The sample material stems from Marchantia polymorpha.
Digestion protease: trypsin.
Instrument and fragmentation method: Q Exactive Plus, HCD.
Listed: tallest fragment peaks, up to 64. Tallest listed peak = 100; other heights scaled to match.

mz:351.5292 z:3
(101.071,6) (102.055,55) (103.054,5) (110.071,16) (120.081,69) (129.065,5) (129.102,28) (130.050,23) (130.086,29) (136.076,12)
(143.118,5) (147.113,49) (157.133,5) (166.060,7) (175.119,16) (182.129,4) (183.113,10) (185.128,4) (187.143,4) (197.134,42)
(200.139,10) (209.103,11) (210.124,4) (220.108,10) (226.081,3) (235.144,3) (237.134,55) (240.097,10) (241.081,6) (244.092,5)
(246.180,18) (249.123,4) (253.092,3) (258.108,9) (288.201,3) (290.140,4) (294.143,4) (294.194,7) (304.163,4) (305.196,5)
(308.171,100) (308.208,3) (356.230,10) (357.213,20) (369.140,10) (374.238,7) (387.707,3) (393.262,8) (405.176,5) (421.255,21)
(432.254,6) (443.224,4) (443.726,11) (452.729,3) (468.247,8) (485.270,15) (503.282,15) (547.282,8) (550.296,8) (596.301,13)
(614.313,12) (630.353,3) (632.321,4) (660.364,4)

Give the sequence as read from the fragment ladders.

The precursor's neutral mass is 1051.566 Da, given m/z 351.5292 and charge 3+.

y ladder, starting at 19.018 for water plus a proton, read from the C-terminus:
y1 147.113: +128.095 = K
y2 246.180: +99.067 = V
y3 374.238: +128.058 = Q
y4 503.282: +129.044 = E
y5 632.321: +129.039 = E
From the final y ion to the whole peptide (MH+): 420.25 = unidentified residues

b ladder as read from the N-terminus, with a proton (1.007) as the base:
b2 237.134: +236.127 = a gap that could be H + V
b3 308.171: +71.037 = A
b4 421.255: +113.084 = L/I
b5 550.296: +129.041 = E

From these steps alone: (236.127 Da)ALEEQVK. I and L are not distinguished.

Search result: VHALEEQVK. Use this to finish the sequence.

- VH: calculated 236.127, observed 236.127
Whole peptide: calculated 1051.566 Da, measured 1051.566.

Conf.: secure
Peak assignments: 101.071 imm. Q | 102.055 imm. E | 110.071 imm. H | 129.102 y1-H2O | 130.086 y1-NH3 | 147.113 y1 | 157.133 internal AL-CO | 185.128 internal AL | 209.103 internal HA | 237.134 b2 | 240.097 internal EQ-H2O | 246.180 y2 | 258.108 internal EQ | 308.171 b3 | 356.230 y3-H2O | 357.213 y3-NH3 | 374.238 y3 | 393.262 a4 | 421.255 b4 | 468.247 y8-H2O++ | 485.270 y4-H2O | 503.282 y4 | 550.296 b5 | 614.313 y5-H2O | 632.321 y5